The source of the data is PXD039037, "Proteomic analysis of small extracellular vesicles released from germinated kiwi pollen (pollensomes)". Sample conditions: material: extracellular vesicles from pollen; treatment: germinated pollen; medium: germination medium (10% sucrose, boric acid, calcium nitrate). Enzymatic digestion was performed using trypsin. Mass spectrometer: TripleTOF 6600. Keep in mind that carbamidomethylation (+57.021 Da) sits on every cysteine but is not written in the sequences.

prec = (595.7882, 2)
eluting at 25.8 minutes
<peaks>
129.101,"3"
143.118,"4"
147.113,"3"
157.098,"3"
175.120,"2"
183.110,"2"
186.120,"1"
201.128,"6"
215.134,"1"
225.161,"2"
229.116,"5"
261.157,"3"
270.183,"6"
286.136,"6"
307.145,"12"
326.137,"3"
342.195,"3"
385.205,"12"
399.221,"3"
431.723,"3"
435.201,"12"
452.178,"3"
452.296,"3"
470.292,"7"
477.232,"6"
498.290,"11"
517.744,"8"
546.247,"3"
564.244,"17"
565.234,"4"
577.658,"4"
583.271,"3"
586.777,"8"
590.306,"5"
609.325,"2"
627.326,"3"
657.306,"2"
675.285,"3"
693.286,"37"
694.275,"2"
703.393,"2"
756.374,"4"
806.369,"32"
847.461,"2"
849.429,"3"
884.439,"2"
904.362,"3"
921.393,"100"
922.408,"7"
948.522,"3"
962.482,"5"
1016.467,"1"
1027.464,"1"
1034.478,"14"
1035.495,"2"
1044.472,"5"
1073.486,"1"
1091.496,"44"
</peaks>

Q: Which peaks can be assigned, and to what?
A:
ion	m/z
y1 +K	147.113
y2 +C	307.145
y4 +GA	435.201
y5 +E	564.244
y6 +E	693.286
y7 +L	806.369
y8 +D	921.393
y9 +I	1034.478
y9²⁺	517.744
y10 +G	1091.496
y10²⁺	546.247
b2 +VG	157.098
b3 +I	270.183
b4 +D	385.205
b5 +L	498.290
b6 +E	627.326
b7 +E	756.374
b9 +GA	884.439
b10 +C	1044.472
y6-H2O	675.285
y8-NH3	904.362
y9-H2O	1016.467
y10-H2O	1073.486
b6-H2O	609.325
a2	129.101
a5	470.292
precursor-H2O²⁺	586.777
internal ID	229.116
internal GID	286.136
internal GIDL	399.221

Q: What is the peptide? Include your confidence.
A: VGIDLEEGACK
Posterior probability: 99%